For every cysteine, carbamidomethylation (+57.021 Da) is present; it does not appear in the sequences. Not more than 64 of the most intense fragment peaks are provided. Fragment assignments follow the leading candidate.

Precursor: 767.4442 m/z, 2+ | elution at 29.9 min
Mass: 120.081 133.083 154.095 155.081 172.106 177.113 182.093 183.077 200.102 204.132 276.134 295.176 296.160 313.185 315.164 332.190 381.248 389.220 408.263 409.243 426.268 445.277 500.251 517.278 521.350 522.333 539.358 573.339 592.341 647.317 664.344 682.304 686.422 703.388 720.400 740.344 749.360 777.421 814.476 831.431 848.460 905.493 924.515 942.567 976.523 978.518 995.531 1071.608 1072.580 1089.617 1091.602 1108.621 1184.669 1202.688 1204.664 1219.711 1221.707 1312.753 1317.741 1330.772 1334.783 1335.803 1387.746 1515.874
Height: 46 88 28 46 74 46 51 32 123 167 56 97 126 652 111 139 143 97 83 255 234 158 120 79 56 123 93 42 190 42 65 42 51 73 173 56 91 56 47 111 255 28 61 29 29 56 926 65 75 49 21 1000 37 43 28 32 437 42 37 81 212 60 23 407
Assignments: [(204.132, "y2"), (332.190, "y3"), (445.277, "y4"), (592.341, "y5"), (720.400, "y6"), (848.460, "y7"), (995.531, "y8"), (1108.621, "y9"), (1221.707, "y10"), (1334.783, "y11"), (200.102, "b2"), (313.185, "b3"), (426.268, "b4"), (539.358, "b5"), (686.422, "b6"), (814.476, "b7"), (1089.617, "b9"), (1202.688, "b10"), (1330.772, "b11"), (1387.746, "b12"), (315.164, "y3-NH3"), (703.388, "y6-NH3"), (831.431, "y7-NH3"), (978.518, "y8-NH3"), (1091.602, "y9-NH3"), (1204.664, "y10-NH3"), (1317.741, "y11-NH3"), (182.093, "b2-H2O"), (183.077, "b2-NH3"), (295.176, "b3-H2O"), (296.160, "b3-NH3"), (408.263, "b4-H2O"), (409.243, "b4-NH3"), (521.350, "b5-H2O"), (522.333, "b5-NH3"), (924.515, "b8-H2O"), (1071.608, "b9-H2O"), (1072.580, "b9-NH3"), (1184.669, "b10-H2O"), (1312.753, "b11-H2O"), (172.106, "a2"), (276.134, "int(FQ)"), (389.220, "int(LFQ)"), (517.278, "int(LFQQ)"), (120.081, "imm. F")]
Plausible peptides: {"QALILFQQFLQGK": "99%"}
Formula: C73H116N18O18; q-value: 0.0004; Order not shown by the fragments: Q1-A2

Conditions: The sample: organism: Hordeum vulgare; strain: Golden Promise; material: embryo; extract: phosphopeptide enrichment (HAMMOC, titania). For digestion, trypsin was used. Mass spectrometer used: TripleTOF 5600.